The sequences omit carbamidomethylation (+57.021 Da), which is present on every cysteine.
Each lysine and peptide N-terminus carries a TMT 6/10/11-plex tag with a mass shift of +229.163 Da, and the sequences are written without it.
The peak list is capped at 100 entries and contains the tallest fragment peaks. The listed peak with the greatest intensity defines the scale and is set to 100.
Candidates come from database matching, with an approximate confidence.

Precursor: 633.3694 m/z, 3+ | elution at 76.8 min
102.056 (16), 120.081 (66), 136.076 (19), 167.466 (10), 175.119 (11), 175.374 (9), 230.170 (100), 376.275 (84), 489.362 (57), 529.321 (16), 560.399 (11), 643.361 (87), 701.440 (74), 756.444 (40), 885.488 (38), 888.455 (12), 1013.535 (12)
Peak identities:
- y1, 376.275
- y2, 489.362
- y4, 701.440
- b3, 529.321
- b4, 643.361
- b5, 756.444
- b6, 885.488
- immonium E, 102.056
- whole tag, 230.170
Call: IGENLEQALPDLK, confident
Modified residues: only the fixed ones | Formula: C79[13C]8H146N18[15N]2O26 | Precursor error: -3.3 ppm | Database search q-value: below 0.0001 | Protein match: Small nuclear ribonucleoprotein polypeptide A' (snrpa1, F1R300) | Species: Danio rerio | Order taken from the database: I1-E3, Q7-L9, P10-D11

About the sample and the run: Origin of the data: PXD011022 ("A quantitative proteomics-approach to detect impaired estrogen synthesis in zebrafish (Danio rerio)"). The specimen is from Danio rerio. Recorded for this sample: material: testis; time: 21 days exposure. Protease used: trypsin. Analysis was carried out on Q Exactive.